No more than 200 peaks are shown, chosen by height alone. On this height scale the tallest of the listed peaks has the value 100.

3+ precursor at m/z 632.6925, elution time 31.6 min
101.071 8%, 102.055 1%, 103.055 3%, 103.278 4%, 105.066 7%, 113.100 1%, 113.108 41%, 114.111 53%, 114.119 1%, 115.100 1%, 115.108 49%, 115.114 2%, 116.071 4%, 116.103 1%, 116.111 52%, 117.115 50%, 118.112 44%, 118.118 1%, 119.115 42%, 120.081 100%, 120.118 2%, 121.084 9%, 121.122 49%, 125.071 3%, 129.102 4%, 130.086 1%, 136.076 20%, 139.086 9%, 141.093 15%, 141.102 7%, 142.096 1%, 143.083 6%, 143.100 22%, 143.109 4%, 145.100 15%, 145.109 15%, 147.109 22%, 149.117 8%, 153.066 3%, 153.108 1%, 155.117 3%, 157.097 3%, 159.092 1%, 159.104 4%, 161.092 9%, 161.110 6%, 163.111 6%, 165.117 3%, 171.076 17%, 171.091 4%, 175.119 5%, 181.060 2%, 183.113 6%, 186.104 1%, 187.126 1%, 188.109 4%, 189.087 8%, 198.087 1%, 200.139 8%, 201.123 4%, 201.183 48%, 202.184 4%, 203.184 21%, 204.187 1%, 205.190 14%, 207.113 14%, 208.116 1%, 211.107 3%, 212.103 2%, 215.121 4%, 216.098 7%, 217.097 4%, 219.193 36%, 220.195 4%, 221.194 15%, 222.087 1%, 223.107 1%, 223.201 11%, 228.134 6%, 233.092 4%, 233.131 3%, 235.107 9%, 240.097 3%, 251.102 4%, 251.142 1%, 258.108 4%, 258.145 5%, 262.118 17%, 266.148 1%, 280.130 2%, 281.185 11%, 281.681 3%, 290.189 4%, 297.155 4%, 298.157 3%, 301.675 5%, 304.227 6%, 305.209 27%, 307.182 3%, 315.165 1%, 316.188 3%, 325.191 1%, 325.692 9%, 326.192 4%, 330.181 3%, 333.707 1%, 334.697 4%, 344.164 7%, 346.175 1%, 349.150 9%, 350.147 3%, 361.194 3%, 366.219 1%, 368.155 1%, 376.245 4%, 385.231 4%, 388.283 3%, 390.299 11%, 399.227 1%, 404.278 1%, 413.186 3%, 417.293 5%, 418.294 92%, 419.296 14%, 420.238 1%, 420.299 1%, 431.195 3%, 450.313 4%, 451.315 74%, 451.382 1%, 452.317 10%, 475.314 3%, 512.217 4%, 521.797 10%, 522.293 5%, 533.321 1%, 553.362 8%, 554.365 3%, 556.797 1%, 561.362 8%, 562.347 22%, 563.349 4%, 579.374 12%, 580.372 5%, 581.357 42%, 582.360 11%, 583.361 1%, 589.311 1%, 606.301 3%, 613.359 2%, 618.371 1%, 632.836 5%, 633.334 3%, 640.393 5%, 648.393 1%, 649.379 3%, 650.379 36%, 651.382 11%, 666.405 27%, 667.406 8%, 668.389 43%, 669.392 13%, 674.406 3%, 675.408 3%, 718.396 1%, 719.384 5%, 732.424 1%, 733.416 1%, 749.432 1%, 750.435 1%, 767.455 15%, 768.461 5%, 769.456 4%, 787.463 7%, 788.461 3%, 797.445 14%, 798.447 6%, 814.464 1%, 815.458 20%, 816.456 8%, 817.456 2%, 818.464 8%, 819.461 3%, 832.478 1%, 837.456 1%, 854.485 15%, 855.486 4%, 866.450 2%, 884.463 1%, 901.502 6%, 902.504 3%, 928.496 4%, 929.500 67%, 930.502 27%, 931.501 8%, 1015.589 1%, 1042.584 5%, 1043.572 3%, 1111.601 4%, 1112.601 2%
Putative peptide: [iTRAQ8plex]-LYSFNLSTSQK[iTRAQ8plex] (very high, 99%)
Calculated mass: 1895.0614 Da
Error: -3.0 ppm
Matched intensity: 65%
Bonds covered: 10 of 10
Protein: Photosystem II oxygen-evolving complex 23K protein (psbP, B0JH96)
Species: Microcystis aeruginosa
Observed mass: 1895.056 Da
Order taken from the database: none
Fragment matches: 418.294 b1+, 451.315 y1+, 929.500 b5+, 114.111 tag reporter, 116.111 tag reporter, 117.115 tag reporter, 121.122 tag reporter, 115.108 tag reporter, 118.112 tag reporter, 668.389 b3+, 119.115 tag reporter, 581.357 b2+, 113.108 tag reporter, 650.379 b3-H2O+, 930.502 b5+ 13C, 666.405 y3+, 305.209 cleaved tag, 562.347 y2-NH3+, 136.076 imm. Y, 815.458 b4+, 262.118 internal FN, 171.076 internal ST-H2O, 854.485 y5+, 767.455 y4+, 419.296 b1+ 13C, 207.113 internal SF-CO, 797.445 b4-H2O+, 669.392 b3+ 13C, 579.374 y2+, 390.299 a1+, 582.360 b2+ 13C, 651.382 b3-H2O+ 13C, 452.317 y1+ 13C, 235.107 internal SF, 161.092 internal ST-CO, 349.150 internal SFN, 189.087 internal ST, 667.406 y3+ 13C, 553.362 a2+, 931.501 b5+ 13C2, 200.139 internal NL-CO, 101.071 imm. Q, 816.456 b4+ 13C, 561.362 y2-H2O+, 216.098 internal SQ, 787.463 a4+, 183.113 internal LS-H2O, 798.447 b4-H2O+ 13C, 228.134 internal NL, 901.502 a5+, 1042.584 b6+, 768.461 y4+ 13C, 640.393 a3+, 580.372 y2+ 13C, 855.486 y5+ 13C, 1111.601 b7-H2O+, 201.123 internal LS, 297.155 internal NLS-H2O, 563.349 y2-NH3+ 13C, 290.189 y2++, 217.097 internal SF-H2O, 251.102 internal YS, 233.092 internal YS-H2O, 788.461 a4+ 13C, 554.365 a2+ 13C, 902.504 a5+ 13C, 281.681 y2-NH3++, 649.379 y3-NH3+, 1112.601 b7-H2O+ 13C, 120.118 tag reporter, 817.456 b4+ 13C2, 115.114 tag reporter, 420.299 b1+ 13C2, 116.103 tag reporter, 325.191 y3-NH3++, 118.118 tag reporter, 208.116 internal SF-CO 13C, 333.707 y3++, 198.087 internal SQ-H2O, 648.393 y3-H2O+, 315.165 internal NLS, 837.456 y5-NH3+, 223.107 internal YS-CO, 583.361 b2+ 13C2, 114.119 tag reporter

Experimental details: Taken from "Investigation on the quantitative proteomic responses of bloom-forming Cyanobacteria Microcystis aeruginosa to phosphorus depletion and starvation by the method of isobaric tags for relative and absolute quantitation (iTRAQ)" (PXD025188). Source organism: Microcystis aeruginosa. Protease: trypsin. MS2 spectra: HCD, acquired on Q Exactive HF.